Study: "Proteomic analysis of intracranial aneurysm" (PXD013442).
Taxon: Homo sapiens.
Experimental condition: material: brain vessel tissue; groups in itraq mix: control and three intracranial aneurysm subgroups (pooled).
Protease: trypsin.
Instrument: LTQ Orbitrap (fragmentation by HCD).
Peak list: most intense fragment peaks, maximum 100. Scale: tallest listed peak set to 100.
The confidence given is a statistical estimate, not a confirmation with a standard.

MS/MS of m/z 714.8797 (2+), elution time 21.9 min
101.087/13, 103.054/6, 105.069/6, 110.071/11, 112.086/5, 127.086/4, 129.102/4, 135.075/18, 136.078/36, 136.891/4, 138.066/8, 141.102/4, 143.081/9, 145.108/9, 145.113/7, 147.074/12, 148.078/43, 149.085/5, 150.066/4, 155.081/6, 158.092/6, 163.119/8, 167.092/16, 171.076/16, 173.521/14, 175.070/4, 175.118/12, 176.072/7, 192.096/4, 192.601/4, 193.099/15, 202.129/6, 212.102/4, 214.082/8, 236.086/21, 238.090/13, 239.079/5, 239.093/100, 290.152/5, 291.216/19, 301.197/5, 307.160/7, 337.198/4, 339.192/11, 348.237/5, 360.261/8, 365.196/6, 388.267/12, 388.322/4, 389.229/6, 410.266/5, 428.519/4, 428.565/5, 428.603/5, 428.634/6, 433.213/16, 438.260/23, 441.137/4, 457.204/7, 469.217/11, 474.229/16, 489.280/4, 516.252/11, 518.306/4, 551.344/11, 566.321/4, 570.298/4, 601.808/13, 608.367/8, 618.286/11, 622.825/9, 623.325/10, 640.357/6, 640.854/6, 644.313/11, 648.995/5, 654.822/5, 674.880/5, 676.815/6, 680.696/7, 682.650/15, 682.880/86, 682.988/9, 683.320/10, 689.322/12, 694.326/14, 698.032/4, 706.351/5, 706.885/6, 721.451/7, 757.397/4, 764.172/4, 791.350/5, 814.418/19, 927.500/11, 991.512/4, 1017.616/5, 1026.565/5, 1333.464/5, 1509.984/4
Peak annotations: 110.071: Imm-H; 112.086: Imm-R-17; 158.092: y_1-17; 175.118: y_1; 339.192: b_1; 410.266: a_2; 433.213: y_4; 438.260: b_2; 516.252: y_5-64; 551.344: b_3; 608.367: b_4; 644.313: y_6-64; 682.880: precursor-64^2+; 721.451: b_5; 757.397: y_7-64; 814.418: y_8-64; 927.500: y_9-64; 991.512: y_9
Putative IDs:
#1 (+144.10)-H(+57.02)VIGLQM(+15.99)GSNR | low